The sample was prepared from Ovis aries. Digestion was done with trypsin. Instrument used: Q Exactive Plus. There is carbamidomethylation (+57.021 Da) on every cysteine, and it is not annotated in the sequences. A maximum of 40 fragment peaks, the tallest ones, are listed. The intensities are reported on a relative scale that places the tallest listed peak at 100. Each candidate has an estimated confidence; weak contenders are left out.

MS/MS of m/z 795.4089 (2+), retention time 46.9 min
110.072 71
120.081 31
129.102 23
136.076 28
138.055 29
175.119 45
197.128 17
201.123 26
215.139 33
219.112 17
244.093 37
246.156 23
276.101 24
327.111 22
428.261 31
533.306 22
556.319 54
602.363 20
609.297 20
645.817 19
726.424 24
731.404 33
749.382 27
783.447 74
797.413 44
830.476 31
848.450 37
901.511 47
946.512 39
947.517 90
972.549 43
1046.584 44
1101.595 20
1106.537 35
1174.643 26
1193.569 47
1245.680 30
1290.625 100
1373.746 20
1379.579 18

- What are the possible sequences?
  1. ISVPSCYGGIGAPVGR (confidence 0.99)

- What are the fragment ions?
  136.076 -> imm(Y), 175.119 -> y1, 201.123 -> b2, 428.261 -> y4, 556.319 -> y6, 645.817 -> y13 2+, 726.424 -> y8, 783.447 -> y9, 946.512 -> y10, 1106.537 -> y11, 1193.569 -> y12, 1290.625 -> y13

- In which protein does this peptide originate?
  UBX domain-containing protein 11 (JEQ12_010067, A0A836D604), residues 50 to 65 (shared; other genes: 1).

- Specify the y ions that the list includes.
  y1, y4, y6, y8, y9, y10, y11, y12 and y13.

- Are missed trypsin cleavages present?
  Missed sites: 0.

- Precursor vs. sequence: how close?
  We calculate m/z 795.4089, so the error is +0.1 ppm.